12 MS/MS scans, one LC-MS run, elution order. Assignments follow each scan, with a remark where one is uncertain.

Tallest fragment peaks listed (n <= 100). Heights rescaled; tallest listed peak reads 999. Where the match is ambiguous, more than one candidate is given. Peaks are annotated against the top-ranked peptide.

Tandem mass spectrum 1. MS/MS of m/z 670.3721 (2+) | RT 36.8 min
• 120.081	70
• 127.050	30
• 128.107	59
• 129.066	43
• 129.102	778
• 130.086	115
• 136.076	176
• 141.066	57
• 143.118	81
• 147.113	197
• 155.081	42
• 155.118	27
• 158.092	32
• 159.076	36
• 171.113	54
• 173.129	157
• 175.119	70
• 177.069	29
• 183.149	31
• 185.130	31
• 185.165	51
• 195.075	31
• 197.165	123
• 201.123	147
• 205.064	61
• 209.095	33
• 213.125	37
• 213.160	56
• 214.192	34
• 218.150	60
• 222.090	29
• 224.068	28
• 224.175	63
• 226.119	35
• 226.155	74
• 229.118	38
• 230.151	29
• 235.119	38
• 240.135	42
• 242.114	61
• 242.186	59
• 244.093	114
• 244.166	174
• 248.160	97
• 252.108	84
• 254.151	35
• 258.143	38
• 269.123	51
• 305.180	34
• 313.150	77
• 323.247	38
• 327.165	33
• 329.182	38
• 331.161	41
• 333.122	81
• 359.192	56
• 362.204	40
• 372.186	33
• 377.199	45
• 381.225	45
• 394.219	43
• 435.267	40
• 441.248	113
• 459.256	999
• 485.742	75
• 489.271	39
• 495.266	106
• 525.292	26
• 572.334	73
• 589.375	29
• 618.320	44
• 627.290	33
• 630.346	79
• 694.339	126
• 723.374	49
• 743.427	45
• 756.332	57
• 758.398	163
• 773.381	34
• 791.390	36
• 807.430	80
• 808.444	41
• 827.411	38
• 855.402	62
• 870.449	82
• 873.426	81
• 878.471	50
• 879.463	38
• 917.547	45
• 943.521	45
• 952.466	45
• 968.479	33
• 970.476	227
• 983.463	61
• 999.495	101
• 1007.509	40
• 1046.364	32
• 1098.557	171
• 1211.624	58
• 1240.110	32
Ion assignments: 147.113 [y1 +K]; 244.166 [y2 +P]; 381.225 [y3 +H]; 495.266 [y4 +N]; 723.374 [y6 +LN(deam)]; 870.449 [y7 +F]; 999.495 [y8 +E]; 1098.557 [y9 +V]; 1211.624 [y10 +I]; 242.186 [b2 +KI]; 129.102 [y1-H2O]; 130.086 [y1-NH3]; 226.155 [y2-H2O]; 224.175 [b2-H2O]; 323.247 [b3-H2O]; 214.192 [a2]; 120.081 [Imm-F]
Interpretation: KIVEFLN(deam)NHPK
Estimated confidence: 0.95
Calculated monoisotopic mass: 1338.7296 Da; Precursor error: +0.0 ppm; Intensity explained: 28%; Bond coverage: 9 of 10; Observed mass: 1338.730 Da

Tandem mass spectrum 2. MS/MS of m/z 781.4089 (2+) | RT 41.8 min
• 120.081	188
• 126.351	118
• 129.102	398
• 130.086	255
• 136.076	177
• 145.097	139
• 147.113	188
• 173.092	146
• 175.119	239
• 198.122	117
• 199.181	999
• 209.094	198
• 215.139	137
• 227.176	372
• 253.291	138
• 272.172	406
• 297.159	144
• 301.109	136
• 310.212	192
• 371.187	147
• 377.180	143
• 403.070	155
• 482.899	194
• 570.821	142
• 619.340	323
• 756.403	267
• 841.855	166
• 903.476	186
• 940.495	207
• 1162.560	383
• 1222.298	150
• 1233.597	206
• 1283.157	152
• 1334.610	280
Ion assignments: 147.113 [y1 +K]; 619.340 [y6]; 756.403 [y7 +H]; 903.476 [y8 +F]; 1162.560 [y11 +GSD]; 1233.597 [y12 +A]; 1334.610 [y13 +T]; 227.176 [b2 +II]; 129.102 [y1-H2O]; 130.086 [y1-NH3]; 310.212 [b3-H2O]; 199.181 [a2]; 145.097 [internal TA-CO]; 173.092 [internal TA]; 215.139 [internal IT]; 120.081 [Imm-F]
Interpretation: IITAGSDFHGSISQK as its M+1 isotope
Estimated confidence: 0.99
Calculated monoisotopic mass: 1559.7944 Da; Intensity explained: 60%; Bond coverage: 7 of 14; Observed mass: 1560.803 Da (M+1 peak)

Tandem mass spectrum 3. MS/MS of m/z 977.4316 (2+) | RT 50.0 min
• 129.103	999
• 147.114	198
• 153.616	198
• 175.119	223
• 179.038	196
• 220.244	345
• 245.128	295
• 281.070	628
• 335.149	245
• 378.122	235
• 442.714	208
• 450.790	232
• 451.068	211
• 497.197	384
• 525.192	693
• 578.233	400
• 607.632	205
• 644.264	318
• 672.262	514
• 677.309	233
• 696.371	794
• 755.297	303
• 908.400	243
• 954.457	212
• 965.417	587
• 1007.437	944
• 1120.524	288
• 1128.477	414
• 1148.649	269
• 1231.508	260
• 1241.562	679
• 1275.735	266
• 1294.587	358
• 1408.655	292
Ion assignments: 175.119 [y1 +R]; 335.149 [y2 +C(cam)]; 578.233 [y4 +NE]; 677.309 [y5 +V]; 1007.437 [y8 +GC(cam)I]; 1120.524 [y9 +I]; 1294.587 [y11 +SS]
Interpretation: MNN(deam)GKNSSIGC(cam)IVNEC(cam)R
Estimated confidence: 0.50
Close rivals: MNNGKN(deam)SSIGC(cam)IVNEC(cam)R, probability 0.20; MN(deam)NGKNSSIGC(cam)IVNEC(cam)R, probability 0.15
Observed mass: 1952.849 Da

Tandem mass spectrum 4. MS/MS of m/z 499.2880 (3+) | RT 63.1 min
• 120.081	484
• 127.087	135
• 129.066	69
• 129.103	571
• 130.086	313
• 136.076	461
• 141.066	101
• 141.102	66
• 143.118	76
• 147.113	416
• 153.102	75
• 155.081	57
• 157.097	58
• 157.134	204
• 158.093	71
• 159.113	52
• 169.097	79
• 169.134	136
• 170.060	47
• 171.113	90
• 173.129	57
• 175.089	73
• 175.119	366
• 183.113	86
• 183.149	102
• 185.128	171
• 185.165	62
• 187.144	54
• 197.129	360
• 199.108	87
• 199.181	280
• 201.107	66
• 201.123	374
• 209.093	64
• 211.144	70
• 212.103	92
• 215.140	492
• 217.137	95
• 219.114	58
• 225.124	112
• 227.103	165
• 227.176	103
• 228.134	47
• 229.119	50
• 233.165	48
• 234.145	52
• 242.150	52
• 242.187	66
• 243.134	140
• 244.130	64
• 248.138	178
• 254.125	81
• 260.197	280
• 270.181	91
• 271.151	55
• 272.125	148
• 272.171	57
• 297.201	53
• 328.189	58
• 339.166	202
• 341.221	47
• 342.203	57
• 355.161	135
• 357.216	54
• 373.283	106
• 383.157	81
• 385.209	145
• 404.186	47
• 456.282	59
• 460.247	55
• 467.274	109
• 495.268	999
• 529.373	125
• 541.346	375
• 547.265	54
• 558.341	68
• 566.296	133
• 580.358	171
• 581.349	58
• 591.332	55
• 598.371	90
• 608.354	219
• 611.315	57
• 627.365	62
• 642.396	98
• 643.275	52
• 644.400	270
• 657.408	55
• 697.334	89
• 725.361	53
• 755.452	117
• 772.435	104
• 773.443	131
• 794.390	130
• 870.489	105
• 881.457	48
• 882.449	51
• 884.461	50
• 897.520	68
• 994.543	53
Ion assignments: 147.113 [y1 +K]; 260.197 [y2 +I]; 373.283 [y3 +I]; 187.144 [y3++]; 529.373 [y5 +GV]; 644.400 [y6 +N(deam)]; 773.443 [y7 +E]; 870.489 [y8 +P]; 627.365 [y11++ +NRL]; 243.134 [b2 +EL]; 129.103 [y1-H2O]; 130.086 [y1-NH3]; 242.187 [y2-H2O]; 225.124 [b2-H2O]; 339.166 [b3-H2O]; 495.268 [b4-H2O]; 248.138 [b4-H2O++]; 608.354 [b5-H2O]; 215.140 [a2]; 270.181 [internal GVI]; 272.125 [internal N(deam)GV]; 385.209 [internal N(deam)GVI]
Interpretation: ELNRLPEN(deam)GVIIK
Estimated confidence: 0.99
Calculated monoisotopic mass: 1494.8406 Da; Precursor error: +1.1 ppm; Intensity explained: 39%; Bond coverage: 8 of 12; Observed mass: 1494.842 Da

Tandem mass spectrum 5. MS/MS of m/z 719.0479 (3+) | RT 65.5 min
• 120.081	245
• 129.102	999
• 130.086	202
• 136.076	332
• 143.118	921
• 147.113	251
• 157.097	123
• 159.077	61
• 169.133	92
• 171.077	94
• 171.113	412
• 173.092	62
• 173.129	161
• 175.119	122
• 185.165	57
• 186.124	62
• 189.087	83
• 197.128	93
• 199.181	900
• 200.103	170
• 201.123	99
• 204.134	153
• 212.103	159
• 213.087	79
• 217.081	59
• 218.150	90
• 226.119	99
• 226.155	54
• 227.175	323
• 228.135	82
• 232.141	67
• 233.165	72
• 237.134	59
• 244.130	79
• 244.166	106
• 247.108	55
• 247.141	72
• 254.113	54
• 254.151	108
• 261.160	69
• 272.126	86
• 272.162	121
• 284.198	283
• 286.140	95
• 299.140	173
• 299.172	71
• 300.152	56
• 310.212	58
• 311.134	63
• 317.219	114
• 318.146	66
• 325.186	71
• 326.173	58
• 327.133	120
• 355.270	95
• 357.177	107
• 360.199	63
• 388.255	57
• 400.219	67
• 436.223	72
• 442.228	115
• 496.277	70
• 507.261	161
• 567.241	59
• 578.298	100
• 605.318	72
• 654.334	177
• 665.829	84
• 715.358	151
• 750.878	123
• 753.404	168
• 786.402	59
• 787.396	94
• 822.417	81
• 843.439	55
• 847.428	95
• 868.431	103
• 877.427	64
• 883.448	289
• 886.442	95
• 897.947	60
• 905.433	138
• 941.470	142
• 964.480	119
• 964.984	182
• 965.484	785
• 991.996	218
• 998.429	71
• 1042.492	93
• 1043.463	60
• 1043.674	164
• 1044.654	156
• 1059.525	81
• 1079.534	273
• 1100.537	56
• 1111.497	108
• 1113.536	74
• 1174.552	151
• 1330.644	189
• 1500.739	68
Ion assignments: 147.113 [y1 +K]; 218.150 [y2 +A]; 436.223 [y4 +SM]; 507.261 [y5 +A]; 578.298 [y6 +A]; 715.358 [y7 +H]; 1059.525 [y10 +TDK]; 1174.552 [y11 +D]; 1330.644 [y13 +GV]; 665.829 [y13++]; 1500.739 [y15 +GL]; 750.878 [y15++]; 786.402 [y16++ +A]; 886.442 [y18++ +EA]; 964.480 [y20++ +GV]; 227.175 [b2 +LI]; 284.198 [b3 +G]; 129.102 [y1-H2O]; 130.086 [y1-NH3]; 201.123 [y2-NH3]; 1042.492 [y10-NH3]; 877.427 [y18-H2O++]; 199.181 [a2]; 200.103 [internal AAG]; 228.135 [internal GLG]; 254.113 [internal EAA-H2O]; 272.126 [internal EAA]; 286.140 [internal GVE]; 299.172 [internal AGLG]; 357.177 [internal GVEA]; 964.984 [y20++ iso1]
Interpretation: LIGVEAAGLGVDTDKHAASMAK as its M+1 isotope
Estimated confidence: 0.99
Calculated monoisotopic mass: 2153.1151 Da; Intensity explained: 38%; Bond coverage: 14 of 21; Observed mass: 2154.122 Da (M+1 peak)

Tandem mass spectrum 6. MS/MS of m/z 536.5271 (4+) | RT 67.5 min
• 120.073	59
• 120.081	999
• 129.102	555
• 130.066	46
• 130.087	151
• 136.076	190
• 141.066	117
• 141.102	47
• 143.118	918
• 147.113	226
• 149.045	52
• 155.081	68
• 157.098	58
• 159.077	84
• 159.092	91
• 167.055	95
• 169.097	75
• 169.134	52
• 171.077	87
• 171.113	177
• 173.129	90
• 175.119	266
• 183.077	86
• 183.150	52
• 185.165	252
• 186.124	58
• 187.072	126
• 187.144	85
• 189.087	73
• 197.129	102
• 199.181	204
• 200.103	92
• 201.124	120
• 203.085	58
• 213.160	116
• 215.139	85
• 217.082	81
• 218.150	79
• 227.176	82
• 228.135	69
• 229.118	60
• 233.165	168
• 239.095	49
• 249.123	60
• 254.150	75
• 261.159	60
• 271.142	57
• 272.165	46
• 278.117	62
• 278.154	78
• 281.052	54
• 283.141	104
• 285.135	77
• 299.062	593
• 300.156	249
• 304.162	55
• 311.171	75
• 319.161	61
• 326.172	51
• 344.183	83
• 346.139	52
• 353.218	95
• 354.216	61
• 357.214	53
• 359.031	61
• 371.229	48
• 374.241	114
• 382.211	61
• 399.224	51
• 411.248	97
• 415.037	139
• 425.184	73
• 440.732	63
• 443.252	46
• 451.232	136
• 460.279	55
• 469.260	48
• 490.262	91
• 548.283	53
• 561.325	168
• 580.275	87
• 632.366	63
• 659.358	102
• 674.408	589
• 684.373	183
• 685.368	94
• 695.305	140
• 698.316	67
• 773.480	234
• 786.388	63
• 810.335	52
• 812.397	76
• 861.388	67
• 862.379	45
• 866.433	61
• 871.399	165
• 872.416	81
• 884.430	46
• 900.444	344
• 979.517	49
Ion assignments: 175.119 [y1 +R]; 304.162 [y2 +E]; 451.232 [y3 +F]; 580.275 [y4 +E]; 695.305 [y5 +D]; 227.176 [b2 +II]; 440.732 [b8++]; 979.517 [b9 +V]; 490.262 [b9++]; 199.181 [a2]; 120.081 [Imm-F]
Interpretation: IIDKAHSDVIQINDEFER as its M+1 isotope
Estimated confidence: 0.85
Close rivals: none of these, probability 0.15
Calculated monoisotopic mass: 2141.0753 Da; Intensity explained: 17%; Bond coverage: 8 of 17; Observed mass: 2142.079 Da (M+1 peak)

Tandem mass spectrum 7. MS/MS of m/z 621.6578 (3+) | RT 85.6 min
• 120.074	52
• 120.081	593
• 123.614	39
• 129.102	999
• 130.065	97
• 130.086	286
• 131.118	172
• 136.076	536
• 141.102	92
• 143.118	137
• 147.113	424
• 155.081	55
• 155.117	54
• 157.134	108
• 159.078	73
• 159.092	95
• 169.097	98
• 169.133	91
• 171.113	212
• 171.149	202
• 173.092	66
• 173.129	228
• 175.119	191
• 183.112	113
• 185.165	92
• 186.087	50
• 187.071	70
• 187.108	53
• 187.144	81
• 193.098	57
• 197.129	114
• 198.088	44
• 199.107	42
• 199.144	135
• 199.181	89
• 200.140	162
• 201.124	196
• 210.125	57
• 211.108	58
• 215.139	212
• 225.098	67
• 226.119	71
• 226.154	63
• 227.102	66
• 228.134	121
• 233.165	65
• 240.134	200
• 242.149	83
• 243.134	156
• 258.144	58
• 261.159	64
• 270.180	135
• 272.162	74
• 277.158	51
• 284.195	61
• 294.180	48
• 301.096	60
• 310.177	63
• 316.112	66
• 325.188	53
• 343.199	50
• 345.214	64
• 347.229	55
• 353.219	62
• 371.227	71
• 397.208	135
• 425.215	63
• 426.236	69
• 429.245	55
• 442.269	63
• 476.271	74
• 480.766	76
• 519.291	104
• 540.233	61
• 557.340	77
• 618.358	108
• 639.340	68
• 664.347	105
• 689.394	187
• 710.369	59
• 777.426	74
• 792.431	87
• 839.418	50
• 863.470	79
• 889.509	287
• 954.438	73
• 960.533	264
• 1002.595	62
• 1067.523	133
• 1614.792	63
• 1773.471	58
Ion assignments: 147.113 [y1 +K]; 310.177 [y2 +Y]; 397.208 [y3 +S]; 199.107 [y3++]; 639.340 [y5 +LE]; 710.369 [y6 +A]; 839.418 [y7 +E]; 954.438 [y8 +D]; 1067.523 [y9 +I]; 258.144 [b2 +EK]; 371.227 [b3 +I]; 129.102 [y1-H2O]; 130.086 [y1-NH3]; 240.134 [b2-H2O]; 353.219 [b3-H2O]; 664.347 [b6-H2O]; 777.426 [b7-H2O]; 316.112 [internal DEA]; 425.215 [internal ISSH]; 136.076 [Imm-Y]
Interpretation: EKISSHIIDEALESYK as its M+1 isotope
Estimated confidence: 0.99
Calculated monoisotopic mass: 1860.9469 Da; Intensity explained: 32%; Bond coverage: 10 of 15; Observed mass: 1861.952 Da (M+1 peak)

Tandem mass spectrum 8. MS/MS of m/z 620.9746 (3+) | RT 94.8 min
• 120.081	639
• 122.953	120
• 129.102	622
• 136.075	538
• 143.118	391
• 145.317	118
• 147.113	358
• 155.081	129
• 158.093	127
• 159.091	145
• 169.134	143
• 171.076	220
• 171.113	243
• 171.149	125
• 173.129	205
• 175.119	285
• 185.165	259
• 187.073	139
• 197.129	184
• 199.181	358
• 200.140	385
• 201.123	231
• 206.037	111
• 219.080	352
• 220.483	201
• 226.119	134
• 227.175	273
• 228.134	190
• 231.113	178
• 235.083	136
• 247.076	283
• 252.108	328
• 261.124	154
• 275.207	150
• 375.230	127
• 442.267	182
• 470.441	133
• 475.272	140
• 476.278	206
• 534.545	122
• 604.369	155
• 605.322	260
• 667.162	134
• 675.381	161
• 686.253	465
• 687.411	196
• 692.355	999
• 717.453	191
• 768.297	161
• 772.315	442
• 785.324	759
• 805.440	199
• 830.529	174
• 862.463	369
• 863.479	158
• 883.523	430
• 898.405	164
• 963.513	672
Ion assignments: none
Interpretation: unknown
Observed mass: 1859.902 Da

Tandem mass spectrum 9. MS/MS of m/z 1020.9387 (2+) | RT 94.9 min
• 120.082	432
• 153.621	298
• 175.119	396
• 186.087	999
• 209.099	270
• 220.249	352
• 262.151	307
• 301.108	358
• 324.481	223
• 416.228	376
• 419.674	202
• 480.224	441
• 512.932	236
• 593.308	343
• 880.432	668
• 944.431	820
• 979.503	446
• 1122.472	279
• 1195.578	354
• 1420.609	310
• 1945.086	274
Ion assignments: 175.119 [y1 +R]; 262.151 [y2 +S]; 480.224 [y4 +AM(ox)]; 593.308 [y5 +L]; 944.431 [y8 +GMY]; 186.087 [b2 +AN]; 416.228 [y4-CH4SO]; 880.432 [y8-CH4SO]; 979.503 [y9-CH4SO]; 1195.578 [y11-CH4SO]; 120.082 [Imm-F]
Interpretation: ANFTGEC(cam)SEVGMYLAM(ox)SR as its M+2 isotope
Estimated confidence: 0.90
Calculated monoisotopic mass: 2037.8594 Da; Intensity explained: 67%; Bond coverage: 6 of 17; Observed mass: 2039.863 Da (M+2 peak)

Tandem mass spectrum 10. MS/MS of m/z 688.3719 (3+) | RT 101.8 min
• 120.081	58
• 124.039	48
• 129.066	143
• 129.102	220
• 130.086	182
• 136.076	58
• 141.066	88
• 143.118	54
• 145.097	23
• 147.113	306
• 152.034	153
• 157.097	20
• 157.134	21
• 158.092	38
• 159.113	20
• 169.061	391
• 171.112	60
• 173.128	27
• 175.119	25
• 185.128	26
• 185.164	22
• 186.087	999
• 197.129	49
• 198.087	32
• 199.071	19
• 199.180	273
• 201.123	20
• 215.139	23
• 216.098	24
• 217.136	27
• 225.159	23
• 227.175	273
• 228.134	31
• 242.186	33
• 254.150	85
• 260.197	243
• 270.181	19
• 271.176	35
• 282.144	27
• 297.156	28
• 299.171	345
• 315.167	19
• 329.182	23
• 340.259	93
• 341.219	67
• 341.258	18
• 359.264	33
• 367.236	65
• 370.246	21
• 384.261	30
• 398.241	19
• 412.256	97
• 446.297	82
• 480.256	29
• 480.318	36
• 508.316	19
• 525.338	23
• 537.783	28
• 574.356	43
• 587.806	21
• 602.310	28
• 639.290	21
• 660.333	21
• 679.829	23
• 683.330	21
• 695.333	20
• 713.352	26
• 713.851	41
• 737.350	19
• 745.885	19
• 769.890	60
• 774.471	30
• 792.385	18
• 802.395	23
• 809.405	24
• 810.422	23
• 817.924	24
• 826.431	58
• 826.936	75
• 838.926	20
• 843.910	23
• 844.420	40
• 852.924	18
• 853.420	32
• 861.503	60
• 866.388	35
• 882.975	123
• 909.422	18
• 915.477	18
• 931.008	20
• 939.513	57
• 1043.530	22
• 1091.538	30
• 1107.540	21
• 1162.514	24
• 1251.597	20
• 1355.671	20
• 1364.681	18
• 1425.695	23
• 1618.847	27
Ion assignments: 147.113 [y1 +K]; 260.197 [y2 +I]; 359.264 [y3 +V]; 446.297 [y4 +S]; 574.356 [y5 +Q]; 774.471 [y7 +SI]; 861.503 [y8 +S]; 1425.695 [y13]; 713.352 [y13++]; 769.890 [y14++ +L]; 826.431 [y15++ +L]; 882.975 [y16++ +L]; 939.513 [y17++ +I]; 186.087 [b2 +GQ]; 299.171 [b3 +I]; 412.256 [b4 +L]; 525.338 [b5 +L]; 129.102 [y1-H2O]; 130.086 [y1-NH3]; 242.186 [y2-H2O]; 215.139 [y4-NH3++]; 817.924 [y15-NH3++]; 931.008 [y17-NH3++]; 169.061 [b2-NH3]; 282.144 [b3-NH3]; 508.316 [b5-NH3]; 158.092 [a2]; 271.176 [a3]; 384.261 [a4]; 157.134 [internal LA-CO]; 173.128 [internal SI-CO]; 185.128 [internal LA]; 198.087 [internal QS-H2O]; 199.180 [internal IL-CO]; 201.123 [internal SI]; 216.098 [internal QS]; 227.175 [internal IL]; 297.156 [internal QSV-H2O]; 315.167 [internal QSV]; 329.182 [internal SIQ]; 340.259 [internal ILL]; 713.851 [y13++ iso1]; 826.936 [y15++ iso1]
Interpretation: GQILLLANNNESSIQSVIK with a sodium ion in place of a proton (+21.982 Da) (unlocalised)
Estimated confidence: 0.90
Observed mass: 2062.094 Da

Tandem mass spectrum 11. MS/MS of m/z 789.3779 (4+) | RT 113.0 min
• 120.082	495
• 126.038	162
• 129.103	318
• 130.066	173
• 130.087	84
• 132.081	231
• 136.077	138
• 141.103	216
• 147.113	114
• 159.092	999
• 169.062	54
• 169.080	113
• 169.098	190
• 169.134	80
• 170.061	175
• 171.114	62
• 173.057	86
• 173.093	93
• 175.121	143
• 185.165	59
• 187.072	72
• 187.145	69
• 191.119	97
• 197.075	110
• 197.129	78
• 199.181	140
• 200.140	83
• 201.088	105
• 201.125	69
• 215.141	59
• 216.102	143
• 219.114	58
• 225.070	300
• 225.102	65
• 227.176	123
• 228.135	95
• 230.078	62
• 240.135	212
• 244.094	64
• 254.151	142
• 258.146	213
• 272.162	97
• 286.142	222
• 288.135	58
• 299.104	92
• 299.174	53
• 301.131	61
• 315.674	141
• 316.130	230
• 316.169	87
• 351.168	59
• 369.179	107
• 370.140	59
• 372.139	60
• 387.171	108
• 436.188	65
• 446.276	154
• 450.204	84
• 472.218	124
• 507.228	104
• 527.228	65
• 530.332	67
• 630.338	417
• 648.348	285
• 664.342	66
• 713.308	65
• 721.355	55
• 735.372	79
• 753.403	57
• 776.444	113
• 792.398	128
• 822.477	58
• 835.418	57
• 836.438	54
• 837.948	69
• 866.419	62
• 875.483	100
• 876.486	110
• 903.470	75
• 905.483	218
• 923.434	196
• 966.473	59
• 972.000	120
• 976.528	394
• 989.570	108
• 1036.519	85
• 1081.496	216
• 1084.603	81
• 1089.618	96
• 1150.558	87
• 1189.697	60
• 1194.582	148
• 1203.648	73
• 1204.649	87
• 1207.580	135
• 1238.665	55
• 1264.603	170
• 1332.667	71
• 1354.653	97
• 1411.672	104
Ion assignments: 175.121 [y1 +R]; 446.276 [y4 +GIT]; 648.348 [y5 +W(ox)]; 776.444 [y6 +K]; 905.483 [y7 +E]; 976.528 [y8 +A]; 1089.618 [y9 +I]; 1203.648 [y10 +N]; 837.948 [y15++]; 903.470 [y16++ +M]; 972.000 [y17++ +H]; 173.057 [b2 +DG]; 286.142 [b3 +L]; 472.218 [b4 +W]; 630.338 [y5-H2O]; 315.674 [y5-H2O++]; 316.169 [y5-NH3++]; 258.146 [a3]; 254.151 [internal GIT-H2O]; 272.162 [internal GIT]; 299.174 [internal NIA]; 387.171 [internal WEA]; 120.082 [Imm-F]; 136.077 [Imm-Y]; 159.092 [Imm-W]; 1204.649 [y10 iso1]
Interpretation: DGLWEAFNNYHMGITAENIAEKW(ox)GITR as its M+2 isotope
Estimated confidence: 0.85
Close rivals: none of these, probability 0.15
Calculated monoisotopic mass: 3151.4822 Da; Intensity explained: 40%; Bond coverage: 14 of 26; Observed mass: 3153.482 Da (M+2 peak)

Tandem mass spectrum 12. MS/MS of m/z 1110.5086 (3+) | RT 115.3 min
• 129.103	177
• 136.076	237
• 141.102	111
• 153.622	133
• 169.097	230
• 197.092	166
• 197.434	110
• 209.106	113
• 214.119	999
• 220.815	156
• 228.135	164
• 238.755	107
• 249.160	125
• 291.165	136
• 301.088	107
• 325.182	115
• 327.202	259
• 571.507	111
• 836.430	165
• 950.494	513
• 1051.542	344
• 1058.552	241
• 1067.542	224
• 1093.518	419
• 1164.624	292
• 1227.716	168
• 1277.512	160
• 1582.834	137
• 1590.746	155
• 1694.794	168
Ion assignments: 291.165 [y3 +SGK]; 950.494 [y9]; 1051.542 [y10 +T]; 1164.624 [y11 +I]; 214.119 [b2 +VN]; 327.202 [b3 +I]; 129.103 [y1-H2O]; 197.092 [b2-NH3]; 228.135 [internal NI]; 136.076 [Imm-Y]
Interpretation: VNIYDDDAYN(deam)ESHVEDWVITPFNTSLSGK
Estimated confidence: 0.45
Close rivals: VNIYDDDAYNESHVEDWVITPFNTSLSGK as its M+1 isotope, probability 0.15; none of these, probability 0.40
A deamidated peptide is hard to tell from a heavier isotope of the unmodified one.
Observed mass: 3328.504 Da

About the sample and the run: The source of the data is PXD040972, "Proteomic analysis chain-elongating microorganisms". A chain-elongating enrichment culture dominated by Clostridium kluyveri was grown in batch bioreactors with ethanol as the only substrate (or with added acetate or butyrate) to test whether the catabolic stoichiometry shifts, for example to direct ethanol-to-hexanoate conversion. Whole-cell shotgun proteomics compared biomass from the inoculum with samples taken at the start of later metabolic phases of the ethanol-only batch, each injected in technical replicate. Conditions of this sample: organism: Clostridium kluyveri-dominated enrichment culture; material: cell pellet; medium: mineral medium. The proteins were cleaved with trypsin. Acquisition: HCD on Q Exactive.